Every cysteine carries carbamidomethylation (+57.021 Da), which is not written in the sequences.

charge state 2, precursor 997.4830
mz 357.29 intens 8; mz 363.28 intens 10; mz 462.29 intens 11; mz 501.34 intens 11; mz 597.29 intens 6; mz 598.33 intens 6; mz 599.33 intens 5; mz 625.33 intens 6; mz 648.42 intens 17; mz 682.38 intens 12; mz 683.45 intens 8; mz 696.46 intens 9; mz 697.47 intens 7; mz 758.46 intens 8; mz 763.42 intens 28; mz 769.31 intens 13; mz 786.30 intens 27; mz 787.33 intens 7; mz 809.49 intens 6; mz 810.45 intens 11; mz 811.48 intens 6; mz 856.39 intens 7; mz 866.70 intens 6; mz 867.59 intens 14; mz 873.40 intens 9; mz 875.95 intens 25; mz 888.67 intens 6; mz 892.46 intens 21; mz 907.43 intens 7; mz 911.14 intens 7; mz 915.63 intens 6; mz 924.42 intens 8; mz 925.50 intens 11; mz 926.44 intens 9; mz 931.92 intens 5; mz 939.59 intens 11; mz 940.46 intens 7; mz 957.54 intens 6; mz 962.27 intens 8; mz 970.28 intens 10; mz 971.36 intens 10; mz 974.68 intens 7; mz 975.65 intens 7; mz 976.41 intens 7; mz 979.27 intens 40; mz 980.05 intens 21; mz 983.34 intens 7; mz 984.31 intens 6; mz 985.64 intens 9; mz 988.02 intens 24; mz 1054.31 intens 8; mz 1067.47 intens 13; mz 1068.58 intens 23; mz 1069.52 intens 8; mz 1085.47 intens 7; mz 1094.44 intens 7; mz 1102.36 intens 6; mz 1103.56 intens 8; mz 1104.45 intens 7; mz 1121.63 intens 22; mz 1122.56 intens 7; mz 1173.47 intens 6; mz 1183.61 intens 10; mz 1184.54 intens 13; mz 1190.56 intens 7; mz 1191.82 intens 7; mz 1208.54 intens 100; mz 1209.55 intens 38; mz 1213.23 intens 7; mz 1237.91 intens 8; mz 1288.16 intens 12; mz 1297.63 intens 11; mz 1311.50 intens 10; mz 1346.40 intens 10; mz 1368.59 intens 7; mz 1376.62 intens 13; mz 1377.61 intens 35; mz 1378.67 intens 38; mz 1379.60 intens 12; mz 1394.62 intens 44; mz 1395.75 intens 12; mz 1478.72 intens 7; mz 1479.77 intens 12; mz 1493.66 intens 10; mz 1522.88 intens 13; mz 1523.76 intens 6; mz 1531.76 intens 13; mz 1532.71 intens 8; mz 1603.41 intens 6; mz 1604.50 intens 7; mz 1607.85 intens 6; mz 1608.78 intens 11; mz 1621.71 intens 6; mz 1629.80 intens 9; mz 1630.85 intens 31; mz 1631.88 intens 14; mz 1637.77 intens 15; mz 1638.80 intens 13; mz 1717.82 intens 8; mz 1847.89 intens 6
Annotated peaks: 501.34 [y4]; 648.42 [y5 +F]; 763.42 [y6 +D]; 892.46 [y7 +E]; 1121.63 [y9 +QT]; 1208.54 [y10 +S]; 1394.62 [y11 +W]; 1522.88 [y12 +Q]; 1637.77 [y13 +D]; 875.95 [y14++ +L]; 357.29 [b3 +NEL]; 786.30 [b6 +DQW]; 873.40 [b7 +S]; 1102.36 [b9 +QT]; 1346.40 [b11 +ED]; 1493.66 [b12 +F]; 1621.71 [b13 +Q]; 1847.89 [b15 +LL]; 1103.56 [y9-H2O]; 1190.56 [y10-H2O]; 1376.62 [y11-H2O]; 1377.61 [y11-NH3]; 810.45 [y13-H2O++]; 769.31 [b6-NH3]; 856.39 [b7-NH3]; 983.34 [b8-H2O]; 1085.47 [b9-NH3]; 1717.82 [b14-NH3]; 758.46 [a6]; 787.33 [b6 iso1]; 1122.56 [y9 iso1]; 1209.55 [y10 iso1]; 1395.75 [y11 iso1]; 1523.76 [y12 iso1]; 1638.80 [y13 iso1]
Call: NELDQWSQTEDFQLLK
ID confidence: secure, 99%
Could also be: none close
Chemical formula: C88H132N22O31
Monoisotopic mass: 1992.9429 Da
Precursor mass error: +4.3 ppm
Intensity explained: 46%

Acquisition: The sample was prepared from Magallana gigas. Recorded for this sample: material: gill mitochondria; extract: phosphoprotein-enriched mitochondrial proteins. The proteins were cleaved with trypsin. The method of fragmentation was CID. Fragment m/z values are accurate only to about 0.5.